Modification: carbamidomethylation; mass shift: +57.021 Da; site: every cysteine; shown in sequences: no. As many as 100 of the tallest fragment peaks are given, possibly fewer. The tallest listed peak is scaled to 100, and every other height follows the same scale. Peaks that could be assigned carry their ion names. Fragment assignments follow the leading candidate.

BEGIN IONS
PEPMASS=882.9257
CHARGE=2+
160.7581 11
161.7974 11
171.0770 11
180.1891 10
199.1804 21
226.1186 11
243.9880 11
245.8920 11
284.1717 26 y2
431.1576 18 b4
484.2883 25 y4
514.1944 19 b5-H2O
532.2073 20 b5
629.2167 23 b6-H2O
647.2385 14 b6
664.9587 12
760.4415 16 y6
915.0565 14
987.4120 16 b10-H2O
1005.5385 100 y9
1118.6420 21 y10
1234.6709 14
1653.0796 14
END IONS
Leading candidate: [-17.0265]-QFDGTDLSASYLSLHK
Assignment confidence: likely
Other possibilities: [-17.0265]-QFDGTDLSASYISLHK (long shot)
I/L variants: identical fragment masses.

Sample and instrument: The study covers Spodoptera frugiperda and Trichoplusia ni. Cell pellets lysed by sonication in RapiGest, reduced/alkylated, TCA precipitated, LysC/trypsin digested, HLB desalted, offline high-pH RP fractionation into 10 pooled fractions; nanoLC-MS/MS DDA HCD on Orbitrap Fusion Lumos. Recorded for this sample: strain: High Five; material: cells; extract: tryptic peptides, high pH reversed-phase prefractionated; method: MaxQuant Andromeda peak list, HCD FTMS. The digesting enzyme was trypsin. Processing: isotope clusters collapsed and converted to charge 1; other peaks left as measured.